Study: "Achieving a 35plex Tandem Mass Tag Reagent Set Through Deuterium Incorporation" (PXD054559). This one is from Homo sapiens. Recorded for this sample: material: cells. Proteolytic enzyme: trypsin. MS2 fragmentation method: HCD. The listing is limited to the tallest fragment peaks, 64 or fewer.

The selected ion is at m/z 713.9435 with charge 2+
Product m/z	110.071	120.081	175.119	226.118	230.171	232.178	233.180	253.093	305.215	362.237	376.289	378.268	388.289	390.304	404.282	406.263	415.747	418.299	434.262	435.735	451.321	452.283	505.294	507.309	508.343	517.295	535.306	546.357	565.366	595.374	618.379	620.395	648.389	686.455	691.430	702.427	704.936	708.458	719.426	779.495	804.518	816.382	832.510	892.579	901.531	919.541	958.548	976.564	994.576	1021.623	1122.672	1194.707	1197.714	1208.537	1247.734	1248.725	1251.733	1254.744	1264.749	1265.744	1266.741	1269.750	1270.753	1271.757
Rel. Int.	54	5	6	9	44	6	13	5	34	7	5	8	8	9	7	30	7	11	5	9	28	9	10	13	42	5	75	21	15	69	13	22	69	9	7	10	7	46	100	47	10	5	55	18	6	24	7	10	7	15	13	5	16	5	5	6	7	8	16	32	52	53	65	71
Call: [+304.2071]-TEIALSGK[+304.2071]
Assignment confidence: 0.99
Modified residues: a TMTpro tag on the N-terminus and a TMTpro tag on K8
Elemental formula: C51[13C]14H113N11[15N]4O19
Calculated mass: 1425.8688 Da
Explained intensity: 53%
Cleavages seen: 7 of 7
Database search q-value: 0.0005
Precursor neutral mass: 1425.872 Da
Order not shown by the fragments: none
Annotated peaks:
305.215	tag ion
378.268	a1
406.263	b1
451.321	y1
507.309	a2
508.343	y2
517.295	b2-H2O
535.306	b2
595.374	y3
620.395	a3
648.389	b3
691.430	y4-NH3
704.936	parent-H2O++
708.458	y4
719.426	b4
779.495	y5
804.518	a5
832.510	b5
892.579	y6
901.531	b6-H2O
919.541	b6
958.548	b7-H2O
976.564	b7
1021.623	y7